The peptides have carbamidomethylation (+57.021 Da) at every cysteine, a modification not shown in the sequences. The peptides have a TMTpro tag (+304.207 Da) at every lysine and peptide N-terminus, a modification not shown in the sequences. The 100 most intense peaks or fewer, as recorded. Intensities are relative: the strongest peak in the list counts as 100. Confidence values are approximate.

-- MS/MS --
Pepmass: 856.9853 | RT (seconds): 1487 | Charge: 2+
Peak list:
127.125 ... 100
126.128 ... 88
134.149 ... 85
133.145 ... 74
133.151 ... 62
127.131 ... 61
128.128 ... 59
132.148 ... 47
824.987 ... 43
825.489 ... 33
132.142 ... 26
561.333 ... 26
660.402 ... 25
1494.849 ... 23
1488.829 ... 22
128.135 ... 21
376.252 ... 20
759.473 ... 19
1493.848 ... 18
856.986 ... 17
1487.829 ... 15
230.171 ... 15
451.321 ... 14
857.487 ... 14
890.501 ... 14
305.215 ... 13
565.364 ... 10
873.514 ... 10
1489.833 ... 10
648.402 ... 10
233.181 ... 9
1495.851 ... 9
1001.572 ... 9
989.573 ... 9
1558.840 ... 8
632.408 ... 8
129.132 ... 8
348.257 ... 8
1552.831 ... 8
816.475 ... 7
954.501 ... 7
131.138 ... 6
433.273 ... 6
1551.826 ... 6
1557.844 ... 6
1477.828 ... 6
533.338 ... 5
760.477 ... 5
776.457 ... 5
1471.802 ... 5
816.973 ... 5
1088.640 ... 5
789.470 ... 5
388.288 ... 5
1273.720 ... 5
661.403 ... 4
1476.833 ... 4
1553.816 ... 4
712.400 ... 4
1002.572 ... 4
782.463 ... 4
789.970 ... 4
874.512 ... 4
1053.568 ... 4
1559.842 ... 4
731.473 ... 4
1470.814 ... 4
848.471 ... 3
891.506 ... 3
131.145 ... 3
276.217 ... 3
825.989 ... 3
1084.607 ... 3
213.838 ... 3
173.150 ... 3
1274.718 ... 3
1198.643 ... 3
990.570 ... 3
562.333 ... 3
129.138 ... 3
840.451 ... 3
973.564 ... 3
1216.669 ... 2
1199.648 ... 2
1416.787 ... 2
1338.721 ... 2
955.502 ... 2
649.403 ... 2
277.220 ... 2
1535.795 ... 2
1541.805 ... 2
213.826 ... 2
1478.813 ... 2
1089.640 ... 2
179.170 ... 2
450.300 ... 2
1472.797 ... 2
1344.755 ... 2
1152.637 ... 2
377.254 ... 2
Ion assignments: y1 451.321 | y2 565.364 | y3 712.400 | y4 840.451 | y5 954.501 | y6 1053.568 | y7 1152.637 | b1 376.252 | b2 433.273 | b3 561.333 | b4 660.402 | b5 759.473 | b6 873.514 | b7 1001.572 | y3-CH4SO 648.402 | y4-CH4SO 776.457 | y5-CH4SO 890.501 | y6-CH4SO 989.573 | y7-CH4SO 1088.640 | y9-CH4SO 1273.720 | b8-CH4SO 1084.607 | a1 348.257 | a3 533.338 | a4 632.408 | a5 731.473 | precursor-CH4SO++ 824.987 | precursor-NH3++ 848.471 | precursor++ 856.986 | intact tag 305.215 | tag reporter 126.128 | tag reporter 127.125 | tag reporter 127.131 | tag reporter 128.128 | tag reporter 128.135 | tag reporter 129.132 | tag reporter 129.138 | tag reporter 131.138 | tag reporter 131.145 | tag reporter 132.142 | tag reporter 132.148 | tag reporter 133.145 | tag reporter 133.151 | tag reporter 134.149 | b1 isotope 377.254 | b3 isotope 562.333 | y3-CH4SO isotope 649.403 | b4 isotope 661.403 | b5 isotope 760.477 | precursor-CH4SO++ isotope 825.489 | precursor-CH4SO++ 2nd isotope 825.989 | precursor++ isotope 857.487 | b6 isotope 874.512 | y5-CH4SO isotope 891.506 | y5 isotope 955.502 | y6-CH4SO isotope 990.570 | b7 isotope 1002.572 | y7-CH4SO isotope 1089.640 | y9-CH4SO isotope 1274.718
Proposed sequence: AGQVVNQM(ox)NK
How sure: confident
PTMs: oxidation on M8
Precursor error: +1.4 ppm
Explained intensity: 81%
Protein: BMP-2-inducible protein kinase (BMP2K, Q9NSY1)
Protein positions: 135-144
Neutral mass: 1711.956 Da
Residues the ladder does not order: none

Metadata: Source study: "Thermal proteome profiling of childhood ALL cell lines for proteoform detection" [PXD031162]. Sample species: Homo sapiens. Thermal proteome profiling of 20 childhood B cell precursor acute lymphoblastic leukemia cell lines was used to detect functional proteoform groups from peptide melting curves and to link proteoform thermal stability to drug sensitivity. Each TMTpro 16-plex set combines eight heating temperatures (41–63 °C) of two cell lines and was deeply fractionated by HiRIEF before LC-MS/MS. The sample: material: cells; health: childhood B cell precursor acute lymphoblastic leukemia; extract: soluble protein after heat treatment; fraction: 57. The protease here was trypsin. The fragmentation method was HCD, and the measurements were made on Q Exactive HF.